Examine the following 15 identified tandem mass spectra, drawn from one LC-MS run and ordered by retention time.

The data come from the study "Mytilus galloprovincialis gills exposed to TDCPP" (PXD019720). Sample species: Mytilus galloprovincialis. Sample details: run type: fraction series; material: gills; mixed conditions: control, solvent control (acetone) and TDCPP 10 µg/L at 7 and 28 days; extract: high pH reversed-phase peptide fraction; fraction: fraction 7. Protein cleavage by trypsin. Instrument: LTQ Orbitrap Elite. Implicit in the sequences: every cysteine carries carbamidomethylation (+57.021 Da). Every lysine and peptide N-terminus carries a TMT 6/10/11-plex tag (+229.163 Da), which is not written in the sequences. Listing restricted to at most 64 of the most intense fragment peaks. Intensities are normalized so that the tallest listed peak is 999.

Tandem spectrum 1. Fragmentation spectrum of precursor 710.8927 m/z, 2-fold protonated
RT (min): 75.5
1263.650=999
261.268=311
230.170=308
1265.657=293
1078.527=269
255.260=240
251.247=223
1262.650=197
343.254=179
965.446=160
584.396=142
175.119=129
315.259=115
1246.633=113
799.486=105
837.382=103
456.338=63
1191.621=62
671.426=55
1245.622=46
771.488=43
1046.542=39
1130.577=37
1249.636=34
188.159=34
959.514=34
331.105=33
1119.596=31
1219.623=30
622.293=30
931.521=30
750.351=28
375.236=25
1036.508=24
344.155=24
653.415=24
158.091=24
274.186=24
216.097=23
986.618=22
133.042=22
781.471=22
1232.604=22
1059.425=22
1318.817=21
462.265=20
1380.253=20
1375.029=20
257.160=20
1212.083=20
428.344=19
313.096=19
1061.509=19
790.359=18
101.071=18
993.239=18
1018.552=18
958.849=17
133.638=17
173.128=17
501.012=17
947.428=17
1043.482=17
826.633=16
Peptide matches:
1) LLQSQCSTVR, 0.99
Error: +0.1 ppm
Peak identities: cleaved tag at 230.17, y(9) at 1078.53, b(1) at 343.25, y(8) at 965.45, b(3) at 584.40, y(1) at 175.12, a(1) at 315.26, b(5) at 799.49, y(7) at 837.38, b(2) at 456.34, b(4) at 671.43, a(5) at 771.49, b(7) at 1046.54, b(8)-17 at 1130.58, b(6) at 959.51, y(5) at 622.29, a(6) at 931.52, y(6) at 750.35, y(3) at 375.24, internal-QSQ at 344.16, b(4)-18 at 653.42, y(1)-17 at 158.09, y(2) at 274.19, immonium C(cam) at 133.04, b(5)-18 at 781.47, y(4) at 462.27, y(2)-17 at 257.16, a(2) at 428.34, y(9)-17 at 1061.51, immonium Q at 101.07, a(7) at 1018.55, y(8)-18 at 947.43

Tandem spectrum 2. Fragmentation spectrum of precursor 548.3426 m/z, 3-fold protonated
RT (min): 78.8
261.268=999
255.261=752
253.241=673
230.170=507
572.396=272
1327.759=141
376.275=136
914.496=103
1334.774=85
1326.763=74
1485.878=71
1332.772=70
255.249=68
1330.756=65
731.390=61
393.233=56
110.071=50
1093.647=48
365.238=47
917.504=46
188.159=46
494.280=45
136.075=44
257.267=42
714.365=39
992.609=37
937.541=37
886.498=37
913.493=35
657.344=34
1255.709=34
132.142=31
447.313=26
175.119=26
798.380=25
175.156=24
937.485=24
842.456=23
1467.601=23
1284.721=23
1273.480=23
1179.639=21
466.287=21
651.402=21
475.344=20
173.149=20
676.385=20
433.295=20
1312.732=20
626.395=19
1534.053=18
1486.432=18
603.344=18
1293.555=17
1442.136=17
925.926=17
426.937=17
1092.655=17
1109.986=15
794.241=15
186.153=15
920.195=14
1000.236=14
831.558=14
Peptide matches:
1) YTYGKPVK, 0.90
Error: -0.2 ppm
Peak identities: cleaved tag at 230.17, y(3) at 572.40, y(1) at 376.28, b(1) at 393.23, a(1) at 365.24, b(2) at 494.28, immonium Y at 136.08, b(4) at 714.37, b(3) at 657.34, a(2) at 466.29, y(2) at 475.34

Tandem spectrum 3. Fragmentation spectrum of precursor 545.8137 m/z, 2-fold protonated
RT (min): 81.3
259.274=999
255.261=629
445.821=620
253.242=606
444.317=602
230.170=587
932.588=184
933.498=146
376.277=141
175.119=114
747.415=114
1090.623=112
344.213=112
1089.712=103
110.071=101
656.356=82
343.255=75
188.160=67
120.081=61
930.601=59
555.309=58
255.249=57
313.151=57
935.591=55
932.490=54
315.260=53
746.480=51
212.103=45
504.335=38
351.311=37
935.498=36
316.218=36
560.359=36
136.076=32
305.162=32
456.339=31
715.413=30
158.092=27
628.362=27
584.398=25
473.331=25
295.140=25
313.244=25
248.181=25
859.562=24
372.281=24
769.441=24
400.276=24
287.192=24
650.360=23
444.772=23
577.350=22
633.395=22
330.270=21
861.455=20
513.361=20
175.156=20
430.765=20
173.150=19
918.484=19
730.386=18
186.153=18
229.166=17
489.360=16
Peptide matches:
1) NPNTIFR, 0.90
Error: -0.5 ppm; Protein match: Beta-galactosidase (MGAL_10B038393, A0A8B6GLG1); Protein positions: 139-145; Organism: Mytilus galloprovincialis
Peak identities: cleaved tag at 230.17, y(1) at 175.12, y(6) at 747.42, p at 1090.62, b(1) at 344.21, b(4) at 656.36, immonium F at 120.08, b(3) at 555.31, a(1) at 316.22, y(2)-17 at 305.16, y(1)-17 at 158.09, a(4) at 628.36, b(5) at 769.44, y(5) at 650.36, y(6)-17 at 730.39

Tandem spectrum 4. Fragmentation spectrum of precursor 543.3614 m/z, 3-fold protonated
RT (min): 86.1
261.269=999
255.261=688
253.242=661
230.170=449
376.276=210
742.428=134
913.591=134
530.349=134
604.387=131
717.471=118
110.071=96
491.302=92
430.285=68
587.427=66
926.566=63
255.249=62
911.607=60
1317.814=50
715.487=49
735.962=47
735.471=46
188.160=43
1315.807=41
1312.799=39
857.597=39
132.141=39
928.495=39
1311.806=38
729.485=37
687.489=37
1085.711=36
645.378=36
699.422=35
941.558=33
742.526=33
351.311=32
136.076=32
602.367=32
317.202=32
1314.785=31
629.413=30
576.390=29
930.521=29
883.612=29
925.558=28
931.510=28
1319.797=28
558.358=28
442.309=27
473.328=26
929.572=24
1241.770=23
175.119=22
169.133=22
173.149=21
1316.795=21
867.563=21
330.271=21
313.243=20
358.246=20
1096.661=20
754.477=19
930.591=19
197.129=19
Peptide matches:
1) KQPVIIDK, 0.99
Error: -1.1 ppm
Peak identities: cleaved tag at 230.17, y(1) at 376.28, y(6) at 913.59, y(3) at 604.39, y(4) at 717.47, y(2) at 491.30, b(1) at 587.43, b(4) at 911.61, b(2) at 715.49, a(2) at 687.49, a(4) at 883.61, b(2)(2+) at 358.25

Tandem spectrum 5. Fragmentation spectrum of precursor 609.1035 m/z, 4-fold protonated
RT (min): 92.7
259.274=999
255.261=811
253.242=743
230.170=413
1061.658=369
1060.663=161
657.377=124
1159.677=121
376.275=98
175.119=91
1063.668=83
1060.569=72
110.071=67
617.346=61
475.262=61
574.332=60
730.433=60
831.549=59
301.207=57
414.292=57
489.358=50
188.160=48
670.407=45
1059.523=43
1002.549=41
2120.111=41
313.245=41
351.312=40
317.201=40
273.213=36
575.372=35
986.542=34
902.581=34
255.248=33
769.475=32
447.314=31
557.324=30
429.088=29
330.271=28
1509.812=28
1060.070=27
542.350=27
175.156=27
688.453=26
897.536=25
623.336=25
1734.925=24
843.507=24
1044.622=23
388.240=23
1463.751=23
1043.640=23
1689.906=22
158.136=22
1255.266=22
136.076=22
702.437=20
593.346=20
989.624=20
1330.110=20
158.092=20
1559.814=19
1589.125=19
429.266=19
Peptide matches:
1) AIQDKEMPMKVAQTR, 0.90
Error: -0.1 ppm; Protein match: Tektin (MGAL_10B037938, A0A8B6HQ37); Protein positions: 379-393; Organism: Mytilus galloprovincialis
Peak identities: cleaved tag at 230.17, b(4) at 657.38, y(8) at 1159.68, y(1) at 175.12, y(4) at 475.26, y(5) at 574.33, b(1) at 301.21, b(2) at 414.29, a(1) at 273.21, b(3) at 542.35, y(7)-18 at 1044.62, y(1)-17 at 158.09

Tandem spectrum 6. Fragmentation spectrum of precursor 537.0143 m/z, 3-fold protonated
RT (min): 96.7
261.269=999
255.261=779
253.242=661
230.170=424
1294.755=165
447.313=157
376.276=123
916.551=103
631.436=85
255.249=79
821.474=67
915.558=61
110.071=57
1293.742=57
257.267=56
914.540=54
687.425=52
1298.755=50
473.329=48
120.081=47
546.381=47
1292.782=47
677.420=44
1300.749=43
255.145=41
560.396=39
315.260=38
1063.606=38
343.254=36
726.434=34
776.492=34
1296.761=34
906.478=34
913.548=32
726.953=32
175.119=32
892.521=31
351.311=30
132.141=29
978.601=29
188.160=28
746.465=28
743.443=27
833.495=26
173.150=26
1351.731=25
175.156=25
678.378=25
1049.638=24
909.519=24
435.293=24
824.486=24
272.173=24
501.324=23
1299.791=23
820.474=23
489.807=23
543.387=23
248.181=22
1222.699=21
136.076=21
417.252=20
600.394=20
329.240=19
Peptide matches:
1) IKYDAIAK, 0.90
Error: -0.5 ppm; Protein match: SNW domain-containing protein 1 (MGAL_10B070235, A0A8B6E4Q0); Protein positions: 94-101; Organism: Mytilus galloprovincialis
Peak identities: cleaved tag at 230.17, y(2) at 447.31, y(1) at 376.28, y(4) at 631.44, y(3) at 560.40, a(1) at 315.26, b(1) at 343.25, b(4) at 978.60, y(5) at 746.47, b(5) at 1049.64, y(6) at 909.52, b(4)(2+) at 489.81, immonium Y at 136.08

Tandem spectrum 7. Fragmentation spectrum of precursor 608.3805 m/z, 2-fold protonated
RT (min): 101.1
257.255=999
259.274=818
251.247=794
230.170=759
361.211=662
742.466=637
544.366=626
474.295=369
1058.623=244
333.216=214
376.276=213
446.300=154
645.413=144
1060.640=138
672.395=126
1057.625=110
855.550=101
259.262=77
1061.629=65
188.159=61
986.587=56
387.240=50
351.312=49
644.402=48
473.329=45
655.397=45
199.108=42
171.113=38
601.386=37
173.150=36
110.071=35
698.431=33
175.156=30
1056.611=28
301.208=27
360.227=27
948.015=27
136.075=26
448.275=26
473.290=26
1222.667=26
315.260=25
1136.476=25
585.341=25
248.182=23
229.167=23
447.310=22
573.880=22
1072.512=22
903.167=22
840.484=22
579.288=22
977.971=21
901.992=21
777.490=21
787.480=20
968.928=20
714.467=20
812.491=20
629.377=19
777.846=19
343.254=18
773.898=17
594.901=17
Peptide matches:
1) MLPTPAK, 0.99
Error: +0.2 ppm
Peak identities: cleaved tag at 230.17, b(1) at 361.21, y(5) at 742.47, y(3) at 544.37, b(2) at 474.30, a(1) at 333.22, y(1) at 376.28, a(2) at 446.30, y(4) at 645.41, b(4) at 672.40, y(6) at 855.55, a(4) at 644.40, y(2) at 447.31, b(6) at 840.48, a(6) at 812.49

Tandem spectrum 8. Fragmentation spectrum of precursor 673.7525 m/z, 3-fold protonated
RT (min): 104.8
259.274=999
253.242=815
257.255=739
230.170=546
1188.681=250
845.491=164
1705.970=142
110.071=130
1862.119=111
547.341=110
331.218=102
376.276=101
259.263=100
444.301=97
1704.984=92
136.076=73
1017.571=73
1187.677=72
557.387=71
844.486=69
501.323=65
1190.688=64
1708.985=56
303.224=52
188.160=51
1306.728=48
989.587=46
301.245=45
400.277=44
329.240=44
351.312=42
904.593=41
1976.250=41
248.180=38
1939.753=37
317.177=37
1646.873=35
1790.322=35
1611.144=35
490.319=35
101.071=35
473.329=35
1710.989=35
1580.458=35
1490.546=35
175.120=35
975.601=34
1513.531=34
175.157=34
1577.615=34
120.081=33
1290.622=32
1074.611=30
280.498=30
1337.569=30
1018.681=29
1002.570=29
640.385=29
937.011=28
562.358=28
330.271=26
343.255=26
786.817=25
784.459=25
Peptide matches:
1) TLLSQTELKGNK, 0.90
Error: +0.6 ppm; Protein match: Spectrin alpha (MGAL_10B045158, A0A8B6D810); Protein positions: 665-676; Organism: Mytilus galloprovincialis
Peak identities: cleaved tag at 230.17, y(3) at 547.34, b(1) at 331.22, y(1) at 376.28, b(2) at 444.30, b(3) at 557.39, a(1) at 303.22, y(4) at 904.59, y(2) at 490.32, immonium Q at 101.07, b(7) at 1002.57

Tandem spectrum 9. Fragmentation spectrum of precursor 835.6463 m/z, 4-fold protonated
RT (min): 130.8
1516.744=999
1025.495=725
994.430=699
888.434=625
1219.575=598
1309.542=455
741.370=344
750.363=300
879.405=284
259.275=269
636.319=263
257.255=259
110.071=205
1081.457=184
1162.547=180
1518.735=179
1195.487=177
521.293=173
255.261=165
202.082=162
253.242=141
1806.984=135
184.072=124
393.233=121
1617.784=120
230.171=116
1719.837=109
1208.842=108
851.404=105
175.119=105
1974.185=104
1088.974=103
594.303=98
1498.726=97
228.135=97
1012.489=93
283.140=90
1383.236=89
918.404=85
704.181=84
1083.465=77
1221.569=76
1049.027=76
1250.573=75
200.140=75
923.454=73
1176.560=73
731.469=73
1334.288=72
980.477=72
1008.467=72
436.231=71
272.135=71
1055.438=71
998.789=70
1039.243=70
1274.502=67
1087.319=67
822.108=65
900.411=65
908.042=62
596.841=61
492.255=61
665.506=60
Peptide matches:
1) YQDNEDSNNINSVTPSIGHHFFGTFNR, 0.99
Error: +0.5 ppm
Peak identities: y(13) at 1516.74, y(8) at 1025.50, b(6) at 994.43, y(7) at 888.43, y(10) at 1219.58, b(9) at 1309.54, y(6) at 741.37, b(4) at 750.36, b(5) at 879.41, b(3) at 636.32, immonium H at 110.07, b(7) at 1081.46, y(9) at 1162.55, b(2) at 521.29, internal-SN at 202.08, internal-SN-18 at 184.07, b(1) at 393.23, y(14) at 1617.78, cleaved tag at 230.17, a(5) at 851.40, y(1) at 175.12, y(5) at 594.30, y(13)-18 at 1498.73, internal-NI at 228.14, internal-NI-28 at 200.14, y(8)-17 at 1008.47, y(3) at 436.23, y(2)-17 at 272.14, internal-PSIGH at 492.26

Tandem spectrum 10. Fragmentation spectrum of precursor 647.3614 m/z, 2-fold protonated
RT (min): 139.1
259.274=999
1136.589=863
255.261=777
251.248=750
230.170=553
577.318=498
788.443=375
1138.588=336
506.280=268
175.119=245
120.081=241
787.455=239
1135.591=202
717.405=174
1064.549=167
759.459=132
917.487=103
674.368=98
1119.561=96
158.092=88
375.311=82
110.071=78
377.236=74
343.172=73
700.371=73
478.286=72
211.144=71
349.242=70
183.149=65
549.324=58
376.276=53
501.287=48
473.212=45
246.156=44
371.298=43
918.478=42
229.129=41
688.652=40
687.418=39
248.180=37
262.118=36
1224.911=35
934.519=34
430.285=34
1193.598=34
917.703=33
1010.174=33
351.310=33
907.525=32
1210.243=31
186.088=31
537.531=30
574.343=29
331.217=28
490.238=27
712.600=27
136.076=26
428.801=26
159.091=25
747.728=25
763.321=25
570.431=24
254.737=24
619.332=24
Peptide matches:
1) FEAPLFNAR, 0.99
Error: +0.2 ppm; Protein match: NADH-ubiquinone oxidoreductase 75 kDa subunit, mitochondrial (MGAL_10B061494, A0A8B6H6W6); Protein positions: 503-511; Organism: Mytilus galloprovincialis
Peak identities: cleaved tag at 230.17, b(3) at 577.32, y(7) at 788.44, b(2) at 506.28, y(1) at 175.12, immonium F at 120.08, b(5) at 787.46, y(6) at 717.41, a(5) at 759.46, y(8) at 917.49, b(4) at 674.37, y(1)-17 at 158.09, b(1) at 377.24, y(3)-17 at 343.17, y(6)-17 at 700.37, a(2) at 478.29, a(1) at 349.24, a(3) at 549.32, y(2) at 246.16, y(2)-17 at 229.13, b(6) at 934.52, y(4)-17 at 490.24

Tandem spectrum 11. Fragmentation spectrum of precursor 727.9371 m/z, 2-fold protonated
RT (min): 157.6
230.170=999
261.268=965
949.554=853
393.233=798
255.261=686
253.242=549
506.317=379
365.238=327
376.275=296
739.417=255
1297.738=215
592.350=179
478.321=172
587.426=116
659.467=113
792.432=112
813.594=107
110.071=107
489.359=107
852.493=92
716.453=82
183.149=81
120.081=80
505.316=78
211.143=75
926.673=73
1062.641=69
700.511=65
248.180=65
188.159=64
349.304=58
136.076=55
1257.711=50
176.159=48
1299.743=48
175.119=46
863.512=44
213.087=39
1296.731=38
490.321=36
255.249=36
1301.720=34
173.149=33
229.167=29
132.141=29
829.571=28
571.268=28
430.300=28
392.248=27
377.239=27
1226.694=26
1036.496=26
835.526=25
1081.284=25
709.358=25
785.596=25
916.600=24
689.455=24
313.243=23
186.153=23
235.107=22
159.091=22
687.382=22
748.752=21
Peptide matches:
1) YIPLFSEK, 0.99
Error: +0.7 ppm; Protein match: Neurabin (MGAL_10B001781, A0A8B6DH68); Protein positions: 1667-1674; Organism: Mytilus galloprovincialis
Peak identities: cleaved tag at 230.17, y(6) at 949.55, b(1) at 393.23, b(2) at 506.32, a(1) at 365.24, y(1) at 376.28, y(4) at 739.42, y(3) at 592.35, a(2) at 478.32, y(5) at 852.49, b(4) at 716.45, internal-IP-28 at 183.15, immonium F at 120.08, y(2) at 505.32, internal-IP at 211.14, y(7) at 1062.64, immonium Y at 136.08, internal-FS at 235.11

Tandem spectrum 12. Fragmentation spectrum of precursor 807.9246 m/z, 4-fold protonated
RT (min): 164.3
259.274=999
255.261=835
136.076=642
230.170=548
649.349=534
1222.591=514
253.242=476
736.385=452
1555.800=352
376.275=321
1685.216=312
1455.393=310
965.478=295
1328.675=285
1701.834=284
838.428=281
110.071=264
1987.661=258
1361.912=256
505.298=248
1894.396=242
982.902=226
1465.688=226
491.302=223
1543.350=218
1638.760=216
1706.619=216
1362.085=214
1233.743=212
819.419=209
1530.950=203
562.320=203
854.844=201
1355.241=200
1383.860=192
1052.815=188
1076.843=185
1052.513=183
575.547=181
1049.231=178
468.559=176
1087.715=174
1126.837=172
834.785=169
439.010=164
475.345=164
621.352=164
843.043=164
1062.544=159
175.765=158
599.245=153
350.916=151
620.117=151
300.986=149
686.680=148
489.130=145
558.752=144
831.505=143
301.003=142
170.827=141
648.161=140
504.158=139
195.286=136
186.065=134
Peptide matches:
1) FQGSSTQSTSYIGAVFNFNKDDK, 0.90
Error: -0.4 ppm; Protein match: Tumor necrosis factor ligand superfamily member 10 (MGAL_10B011385, A0A8B6DJQ5); Protein positions: 257-279; Organism: Mytilus galloprovincialis
Peak identities: immonium Y at 136.08, cleaved tag at 230.17, b(4) at 649.35, b(10)-18 at 1222.59, b(5) at 736.39, y(1) at 376.28, b(7) at 965.48, b(2) at 505.30, y(2) at 491.30, b(6)-18 at 819.42, b(3) at 562.32, b(8) at 1052.51, a(4) at 621.35

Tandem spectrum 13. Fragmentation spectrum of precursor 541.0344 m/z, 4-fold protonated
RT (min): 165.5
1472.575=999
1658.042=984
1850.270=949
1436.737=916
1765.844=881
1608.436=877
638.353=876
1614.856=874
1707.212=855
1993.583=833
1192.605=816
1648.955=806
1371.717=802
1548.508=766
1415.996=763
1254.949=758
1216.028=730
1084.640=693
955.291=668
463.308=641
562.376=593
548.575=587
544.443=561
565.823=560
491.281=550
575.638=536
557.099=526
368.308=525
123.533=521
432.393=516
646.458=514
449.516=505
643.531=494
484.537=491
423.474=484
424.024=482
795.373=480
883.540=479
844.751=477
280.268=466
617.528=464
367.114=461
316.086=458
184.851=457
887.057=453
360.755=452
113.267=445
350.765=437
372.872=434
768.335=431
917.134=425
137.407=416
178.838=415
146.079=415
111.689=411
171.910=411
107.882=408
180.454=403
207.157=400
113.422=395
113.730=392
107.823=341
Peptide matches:
1) GFGFVTFQDPNCVSK, 0.90
Error: +0.2 ppm; Protein match: RRM domain-containing protein (MGAL_10B057599, A0A8B6C968); Protein positions: 58-72; Organism: Mytilus galloprovincialis
Peak identities: b(4) at 638.35, y(2) at 463.31, y(3) at 562.38, b(3) at 491.28

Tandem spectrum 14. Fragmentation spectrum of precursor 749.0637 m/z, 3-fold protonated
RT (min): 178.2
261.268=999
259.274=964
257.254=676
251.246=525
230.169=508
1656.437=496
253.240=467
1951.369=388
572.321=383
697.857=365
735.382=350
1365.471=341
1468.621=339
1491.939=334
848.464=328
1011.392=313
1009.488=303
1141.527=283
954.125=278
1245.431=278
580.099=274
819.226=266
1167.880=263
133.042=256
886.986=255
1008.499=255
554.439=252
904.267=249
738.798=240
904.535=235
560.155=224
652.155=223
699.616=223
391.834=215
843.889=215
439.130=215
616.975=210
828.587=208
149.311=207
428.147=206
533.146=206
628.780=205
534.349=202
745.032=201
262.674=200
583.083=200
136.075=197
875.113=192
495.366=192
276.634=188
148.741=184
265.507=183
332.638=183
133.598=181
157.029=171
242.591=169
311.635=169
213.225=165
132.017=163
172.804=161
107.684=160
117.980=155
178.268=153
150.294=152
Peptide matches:
1) INDYLCVCPVTFTGK, 0.90
Error: +0.2 ppm; Protein match: Uncharacterized protein (MGAL_10B087800, A0A8B6HRU8); Protein positions: 1823-1837; Organism: Mytilus galloprovincialis
Peak identities: cleaved tag at 230.17, b(3) at 572.32, b(4) at 735.38, b(5) at 848.46, immonium C(cam) at 133.04, b(6) at 1008.50, y(3) at 534.35, immonium Y at 136.08

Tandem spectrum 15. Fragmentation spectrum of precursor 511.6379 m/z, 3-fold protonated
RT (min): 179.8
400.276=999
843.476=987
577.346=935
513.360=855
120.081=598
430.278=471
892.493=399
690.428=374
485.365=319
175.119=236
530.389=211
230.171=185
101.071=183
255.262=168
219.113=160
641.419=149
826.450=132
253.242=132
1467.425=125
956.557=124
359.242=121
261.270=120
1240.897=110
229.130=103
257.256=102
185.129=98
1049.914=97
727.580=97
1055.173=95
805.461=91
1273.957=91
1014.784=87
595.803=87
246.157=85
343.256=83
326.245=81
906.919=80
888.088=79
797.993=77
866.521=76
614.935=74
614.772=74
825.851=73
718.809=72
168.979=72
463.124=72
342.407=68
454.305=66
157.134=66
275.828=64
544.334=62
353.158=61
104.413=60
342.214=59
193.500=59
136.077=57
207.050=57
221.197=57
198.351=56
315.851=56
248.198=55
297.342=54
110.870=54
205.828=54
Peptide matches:
1) LGIQSDLFALAR, 0.99
Error: -0.4 ppm; Protein match: Aminopeptidase (MGAL_10B019629, A0A8B6D196); Protein positions: 643-654; Organism: Mytilus galloprovincialis
Peak identities: b(2) at 400.28, b(6) at 843.48, y(5) at 577.35, b(3) at 513.36, immonium F at 120.08, y(4) at 430.28, y(8) at 892.49, y(6) at 690.43, a(3) at 485.37, y(1) at 175.12, cleaved tag at 230.17, immonium Q at 101.07, internal-FA at 219.11, b(4) at 641.42, b(6)-17 at 826.45, b(7) at 956.56, y(3) at 359.24, y(2)-17 at 229.13, internal-AL at 185.13, y(7) at 805.46, y(2) at 246.16, b(1) at 343.26, internal-AL-28 at 157.13, y(3)-17 at 342.21